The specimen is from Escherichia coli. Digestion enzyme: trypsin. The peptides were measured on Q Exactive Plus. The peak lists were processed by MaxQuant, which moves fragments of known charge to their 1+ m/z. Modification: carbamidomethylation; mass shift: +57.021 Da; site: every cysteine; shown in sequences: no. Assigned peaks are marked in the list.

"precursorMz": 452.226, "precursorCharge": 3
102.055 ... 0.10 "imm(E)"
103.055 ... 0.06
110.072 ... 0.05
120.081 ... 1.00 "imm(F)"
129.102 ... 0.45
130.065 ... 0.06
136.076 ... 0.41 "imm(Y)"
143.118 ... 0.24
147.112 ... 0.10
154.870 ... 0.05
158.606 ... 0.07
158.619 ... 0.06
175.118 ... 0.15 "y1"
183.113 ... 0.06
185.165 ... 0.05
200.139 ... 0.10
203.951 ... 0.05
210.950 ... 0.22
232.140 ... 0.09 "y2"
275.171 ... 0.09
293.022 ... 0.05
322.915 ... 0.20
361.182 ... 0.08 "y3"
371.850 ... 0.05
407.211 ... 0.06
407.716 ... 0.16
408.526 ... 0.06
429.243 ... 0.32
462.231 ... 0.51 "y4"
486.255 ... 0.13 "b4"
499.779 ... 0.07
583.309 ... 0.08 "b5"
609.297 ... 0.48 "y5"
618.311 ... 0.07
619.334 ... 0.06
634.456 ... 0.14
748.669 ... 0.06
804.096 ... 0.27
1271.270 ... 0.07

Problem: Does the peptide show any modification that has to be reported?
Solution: No, none to report.

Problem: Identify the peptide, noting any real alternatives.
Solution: DKLEPYFTEGR - 0.99

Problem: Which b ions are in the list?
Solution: b4 and b5.

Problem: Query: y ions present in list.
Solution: y1, y2, y3, y4 and y5.

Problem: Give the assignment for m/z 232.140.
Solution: Identity of m/z 232.140: y2 - the last 2 residues (GR), charge 1+.

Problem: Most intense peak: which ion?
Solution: The peak at m/z 120.081 is imm(F): the immonium ion of phenylalanine.